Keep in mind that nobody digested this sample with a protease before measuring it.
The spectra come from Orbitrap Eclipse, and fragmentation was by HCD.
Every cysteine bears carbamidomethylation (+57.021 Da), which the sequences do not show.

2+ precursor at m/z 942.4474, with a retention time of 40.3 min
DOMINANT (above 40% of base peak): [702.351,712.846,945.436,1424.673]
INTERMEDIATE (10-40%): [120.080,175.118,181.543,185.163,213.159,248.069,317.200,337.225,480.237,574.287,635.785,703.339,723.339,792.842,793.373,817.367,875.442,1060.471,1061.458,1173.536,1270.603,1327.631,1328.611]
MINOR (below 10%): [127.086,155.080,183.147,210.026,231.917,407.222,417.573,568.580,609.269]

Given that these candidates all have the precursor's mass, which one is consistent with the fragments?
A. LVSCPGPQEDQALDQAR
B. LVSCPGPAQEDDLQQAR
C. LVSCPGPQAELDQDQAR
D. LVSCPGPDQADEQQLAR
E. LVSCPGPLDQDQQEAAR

E, sequence LVSCPGPLDQDQQEAAR. In terms of matched b and y ions, the counts are 8 for A, 8 for B, 8 for C, 8 for D and 13 for E.

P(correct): 99%
Ion assignments:
ion	m/z
internal PG-CO	127.086
internal PG	155.080
y1	175.118
a2	185.163
b2	213.159
internal SC	248.069
y5	574.287
y6	702.351
y13^2	712.846
y14^2	792.842
y7	817.367
y8	945.436
y9	1060.471
y10	1173.536
y11	1270.603
y12	1327.631
y13	1424.673